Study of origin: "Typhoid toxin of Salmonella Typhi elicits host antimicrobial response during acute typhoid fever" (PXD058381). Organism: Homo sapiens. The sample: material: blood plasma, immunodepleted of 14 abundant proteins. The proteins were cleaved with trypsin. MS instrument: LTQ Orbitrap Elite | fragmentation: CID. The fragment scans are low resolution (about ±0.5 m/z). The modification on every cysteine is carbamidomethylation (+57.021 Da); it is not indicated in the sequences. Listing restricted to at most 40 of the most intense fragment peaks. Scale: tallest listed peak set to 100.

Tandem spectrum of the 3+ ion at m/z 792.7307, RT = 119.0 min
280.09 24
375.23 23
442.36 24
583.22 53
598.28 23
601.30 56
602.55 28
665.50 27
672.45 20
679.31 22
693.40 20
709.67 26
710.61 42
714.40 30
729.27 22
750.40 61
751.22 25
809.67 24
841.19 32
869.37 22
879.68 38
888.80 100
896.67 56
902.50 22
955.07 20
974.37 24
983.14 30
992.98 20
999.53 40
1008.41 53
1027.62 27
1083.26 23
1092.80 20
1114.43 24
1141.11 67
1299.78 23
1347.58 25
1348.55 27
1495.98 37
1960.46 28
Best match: [Formyl]-CSLLVLENELNAELGLSGASMK
Assignment confidence: very low
Lower-ranked matches: CS[Formyl]LLVLENELNAELGLSGASMK (very low)
Positional isomers that this scan does not fully resolve.
Neutral mass: 2375.170 Da
Peak annotations (top candidate): {"583.22": "b(5)-H2O+", "601.30": "b(5)+", "693.40": "y(7)+", "710.61": "y(14)++", "714.40": "b(6)+", "750.40": "y(8)+", "751.22": "y(8)+ iso1", "879.68": "y(17)-H2O++", "888.80": "y(17)++", "974.37": "y(10)-H2O+"}